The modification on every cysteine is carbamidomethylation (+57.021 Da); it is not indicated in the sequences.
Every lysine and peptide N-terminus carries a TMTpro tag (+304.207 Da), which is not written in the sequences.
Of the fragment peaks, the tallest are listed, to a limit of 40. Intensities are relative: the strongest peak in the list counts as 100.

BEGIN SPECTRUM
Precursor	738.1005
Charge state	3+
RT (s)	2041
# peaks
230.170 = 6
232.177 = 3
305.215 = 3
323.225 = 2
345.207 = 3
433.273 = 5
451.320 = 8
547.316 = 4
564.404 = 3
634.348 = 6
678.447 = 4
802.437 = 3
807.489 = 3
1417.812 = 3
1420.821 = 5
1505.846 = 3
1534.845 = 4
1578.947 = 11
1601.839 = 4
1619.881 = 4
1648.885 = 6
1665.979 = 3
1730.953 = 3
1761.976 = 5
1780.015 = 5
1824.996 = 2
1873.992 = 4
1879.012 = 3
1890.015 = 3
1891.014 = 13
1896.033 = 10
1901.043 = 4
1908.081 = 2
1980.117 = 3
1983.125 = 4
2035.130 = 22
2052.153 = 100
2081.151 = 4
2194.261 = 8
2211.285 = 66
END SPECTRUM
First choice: QNSPAGNKENIK
Conf.: 0.99
Modifications: only the fixed ones; Theoretical neutral mass: 2211.2793 Da; Error: +0.2 ppm; Share of listed intensity explained: 21%; Backbone bonds with an ion: 8 of 11; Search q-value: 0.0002; Order not shown by the fragments: P4-A5, G6-K8
Fragment assignments: intact tag 305.215, b1 433.273, y1 451.320, b2 547.316, y2 564.404, b3 634.348, y3 678.447, b5 802.437, y4 807.489, b9 1534.845, y9 1578.947, b10 1648.885, y10 1665.979, b11 1761.976, y11 1780.015

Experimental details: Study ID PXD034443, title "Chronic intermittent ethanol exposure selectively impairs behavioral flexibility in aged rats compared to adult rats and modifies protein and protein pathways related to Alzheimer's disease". The sample comes from Rattus norvegicus. Recorded for this sample: material: hippocampus; time: aged (70 weeks old at start); tmt mix: ethanol gavage and water gavage rats; fraction: 7. For digestion, trypsin was used. Instrument of acquisition: Q Exactive HF.